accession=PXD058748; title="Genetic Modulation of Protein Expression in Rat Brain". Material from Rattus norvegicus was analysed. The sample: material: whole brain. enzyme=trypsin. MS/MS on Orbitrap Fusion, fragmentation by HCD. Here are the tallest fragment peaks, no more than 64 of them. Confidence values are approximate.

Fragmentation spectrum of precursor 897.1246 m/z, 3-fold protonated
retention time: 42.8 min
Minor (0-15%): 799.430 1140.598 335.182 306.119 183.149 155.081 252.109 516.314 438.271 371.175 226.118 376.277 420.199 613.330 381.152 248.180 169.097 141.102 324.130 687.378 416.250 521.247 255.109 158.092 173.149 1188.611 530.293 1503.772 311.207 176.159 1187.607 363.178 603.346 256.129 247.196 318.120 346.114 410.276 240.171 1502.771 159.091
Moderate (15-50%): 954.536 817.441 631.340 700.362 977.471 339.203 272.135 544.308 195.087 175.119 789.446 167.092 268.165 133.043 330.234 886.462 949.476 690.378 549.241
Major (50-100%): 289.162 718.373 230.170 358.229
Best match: [TMT6plex]-QWSSVC[Carbamidomethyl]PLPAGHGEPGIAVLDNR, 90%
Elemental formula: C115[13C]4H186N33[15N]O35S; Explained intensity: 87%; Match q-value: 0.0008; Protein match: Kelch-like protein 22 (Klhl22, D3ZZC3); Protein positions: 523-545; Protein's organism: Rattus norvegicus; Measured neutral mass: 2688.352 Da
Annotated peaks:
175.12	y1
289.16	y2
687.38	y6
954.54	y9
1140.60	y11
1502.77	y15
358.23	b1
544.31	b2
631.34	b3
718.37	b4
817.44	b5
977.47	b6
1187.61	b8
158.09	y1-17
272.14	y2-17
613.33	b3-18
700.36	b4-18
799.43	b5-18
330.23	a1
516.31	a2
603.35	a3
690.38	a4
789.45	a5
949.48	a6
141.10	internal-PA-28
155.08	internal-PG
167.09	internal-GH-28
169.10	internal-PA
195.09	internal-GH
226.12	internal-PAG
252.11	internal-GHG
268.17	internal-PGI
306.12	internal-HGE-18
324.13	internal-HGE
339.20	internal-LPAG
363.18	internal-PAGH
371.18	internal-C[Carbamidomethyl]PL
381.15	internal-GHGE
420.20	internal-PAGHG
438.27	internal-PGIAV
549.24	internal-PAGHGE
133.04	immonium C(cam)
159.09	immonium W
230.17	whole tag
1188.61	b8 M+1
1503.77	y15 M+1